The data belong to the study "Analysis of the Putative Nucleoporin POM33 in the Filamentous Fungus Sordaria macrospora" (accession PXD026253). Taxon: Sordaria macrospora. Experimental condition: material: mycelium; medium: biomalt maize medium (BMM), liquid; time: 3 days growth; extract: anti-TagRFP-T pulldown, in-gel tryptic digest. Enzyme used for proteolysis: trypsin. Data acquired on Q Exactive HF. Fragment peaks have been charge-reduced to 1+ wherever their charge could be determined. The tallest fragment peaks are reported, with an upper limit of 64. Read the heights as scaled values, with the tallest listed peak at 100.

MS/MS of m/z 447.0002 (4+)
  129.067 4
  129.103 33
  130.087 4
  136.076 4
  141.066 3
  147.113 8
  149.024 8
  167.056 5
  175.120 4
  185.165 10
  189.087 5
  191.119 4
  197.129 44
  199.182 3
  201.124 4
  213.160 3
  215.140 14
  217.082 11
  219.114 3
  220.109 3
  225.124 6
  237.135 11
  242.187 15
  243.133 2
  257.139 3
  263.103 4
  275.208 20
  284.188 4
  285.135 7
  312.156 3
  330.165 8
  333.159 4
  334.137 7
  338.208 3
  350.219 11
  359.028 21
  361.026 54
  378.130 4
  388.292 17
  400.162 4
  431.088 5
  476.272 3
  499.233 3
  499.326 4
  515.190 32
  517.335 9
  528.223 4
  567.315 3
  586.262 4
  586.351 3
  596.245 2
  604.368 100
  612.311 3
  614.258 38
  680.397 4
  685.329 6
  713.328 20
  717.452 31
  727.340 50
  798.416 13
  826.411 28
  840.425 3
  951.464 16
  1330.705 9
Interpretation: ELLVHFDDVISELKK, probability 0.99
Elemental formula: C82H133N19O25
Calculated mass: 1783.9720 Da
Explained intensity: 44%
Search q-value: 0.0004
From protein: Squalene synthase (SMACR_07413, A0A8S8ZKQ9)
Organism: Sordaria macrospora
Neutral mass: 1783.972 Da
Order not fixed by the main ion series: E1-L2, L3-V4, H5-V9
Interpreted peaks:
604.368,y(5)
129.103,y(1)-18
515.190,int HFDD
717.452,y(6)
275.208,y(2)
388.292,y(3)
951.464,b(8)-18
215.140,a(2)
350.219,int LVH
517.335,y(4)
1330.705,y(11)
147.113,y(1)
330.165,int ISE
225.124,b(2)-18
499.326,y(4)-18
400.162,int HFD
130.087,y(1)-17
378.130,int FDD
312.156,int ISE-18
499.233,int VHFD
338.208,b(3)-18
586.351,y(5)-18
243.133,b(2)